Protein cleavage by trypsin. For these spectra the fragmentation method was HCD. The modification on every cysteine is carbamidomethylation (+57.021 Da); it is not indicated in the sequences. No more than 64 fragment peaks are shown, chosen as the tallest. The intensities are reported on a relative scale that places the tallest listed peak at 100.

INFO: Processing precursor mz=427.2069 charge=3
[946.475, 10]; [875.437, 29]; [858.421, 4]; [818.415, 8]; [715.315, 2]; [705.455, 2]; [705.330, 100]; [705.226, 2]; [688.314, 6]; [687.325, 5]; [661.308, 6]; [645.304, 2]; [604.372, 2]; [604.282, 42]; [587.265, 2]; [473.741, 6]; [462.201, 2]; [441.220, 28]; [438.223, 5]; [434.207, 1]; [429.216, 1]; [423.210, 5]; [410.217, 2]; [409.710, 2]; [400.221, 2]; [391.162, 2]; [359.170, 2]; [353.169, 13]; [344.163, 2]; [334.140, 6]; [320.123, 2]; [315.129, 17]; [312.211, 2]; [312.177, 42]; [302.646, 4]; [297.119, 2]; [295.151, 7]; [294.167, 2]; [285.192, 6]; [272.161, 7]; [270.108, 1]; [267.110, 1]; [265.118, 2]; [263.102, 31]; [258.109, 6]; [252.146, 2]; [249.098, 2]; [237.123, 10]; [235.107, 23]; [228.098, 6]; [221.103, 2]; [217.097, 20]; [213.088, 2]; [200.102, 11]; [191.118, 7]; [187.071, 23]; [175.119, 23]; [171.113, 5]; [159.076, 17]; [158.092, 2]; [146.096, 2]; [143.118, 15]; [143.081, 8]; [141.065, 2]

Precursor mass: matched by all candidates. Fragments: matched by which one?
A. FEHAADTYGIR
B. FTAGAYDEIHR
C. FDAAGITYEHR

C (FDAAGITYEHR). Per candidate, the matched b and y ions number 1 for A, 2 for B and 16 for C.

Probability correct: 99%
Explained peaks: [(143.081, "internal-AA"), (143.118, "internal-GI-CO"), (158.092, "y1-NH3"), (159.076, "internal-DA-CO"), (171.113, "internal-GI"), (175.119, "y1"), (187.071, "internal-DA"), (200.102, "internal-AAG"), (235.107, "a2"), (237.123, "internal-TY-CO"), (249.098, "internal-EH-H2O"), (258.109, "internal-DAA"), (263.102, "b2"), (265.118, "internal-TY"), (267.110, "internal-EH"), (272.161, "internal-GIT"), (294.167, "y2-H2O"), (295.151, "y2-NH3"), (302.646, "y4^2+"), (312.177, "y2"), (315.129, "internal-DAAG"), (334.140, "b3"), (344.163, "y5-H2O^2+"), (353.169, "y5^2+"), (409.710, "y6^2+"), (423.210, "y3-H2O"), (429.216, "y7-H2O^2+"), (434.207, "a5"), (438.223, "y7^2+"), (441.220, "y3"), (462.201, "b5"), (473.741, "y8^2+"), (604.282, "y4"), (687.325, "y5-H2O"), (705.330, "y5"), (818.415, "y6"), (875.437, "y7"), (946.475, "y8")]